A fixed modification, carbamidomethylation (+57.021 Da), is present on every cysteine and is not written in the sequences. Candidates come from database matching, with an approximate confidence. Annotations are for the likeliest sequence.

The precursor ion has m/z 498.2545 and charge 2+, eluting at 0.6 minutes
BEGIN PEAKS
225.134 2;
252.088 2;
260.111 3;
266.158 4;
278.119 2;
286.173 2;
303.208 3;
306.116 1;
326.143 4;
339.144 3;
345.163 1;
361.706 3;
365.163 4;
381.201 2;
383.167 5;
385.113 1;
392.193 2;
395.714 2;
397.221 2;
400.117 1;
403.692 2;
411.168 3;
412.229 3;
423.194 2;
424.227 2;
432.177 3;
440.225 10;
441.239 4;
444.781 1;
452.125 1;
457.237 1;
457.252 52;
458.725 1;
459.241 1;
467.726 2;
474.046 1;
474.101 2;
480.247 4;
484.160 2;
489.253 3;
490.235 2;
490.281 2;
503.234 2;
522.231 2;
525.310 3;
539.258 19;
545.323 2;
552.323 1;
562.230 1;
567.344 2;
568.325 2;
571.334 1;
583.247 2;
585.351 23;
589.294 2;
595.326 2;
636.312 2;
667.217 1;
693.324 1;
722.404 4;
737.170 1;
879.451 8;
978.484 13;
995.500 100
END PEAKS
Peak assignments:
457.252  y4
585.351  y5 +K
722.404  y6 +H
361.706  y6(2+)
412.229  y7(2+) +T
411.168  b4
539.258  b5 +K
636.312  b6 +P
693.324  b7 +G
440.225  y4-NH3
568.325  y5-NH3
522.231  b5-NH3
383.167  a4
489.253  precursor-H2O(2+)
995.500  precursor
ID: DGTHKPGQR, probability 99%
Modified residues: none; Elemental formula: C40H66N16O14; Calculated mass: 994.4944 Da; Precursor error: +0.0 ppm; Intensity explained: 66%; Bonds covered: 6 of 8; Source protein: GntR-family transcriptional regulator (CCNA_01037, A0A0H3C702); Residues: 25-33; Precursor neutral mass: 994.494 Da; Order not fixed by the main ion series: D1-G2, Q8-R9

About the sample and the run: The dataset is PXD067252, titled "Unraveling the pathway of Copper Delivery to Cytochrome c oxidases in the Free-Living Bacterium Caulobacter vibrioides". Origin (species): Caulobacter vibrioides NA1000. Sample details: strain: NA1000; material: whole cells. Peptides were generated by digestion with trypsin. Mass spectrometer: timsTOF Pro.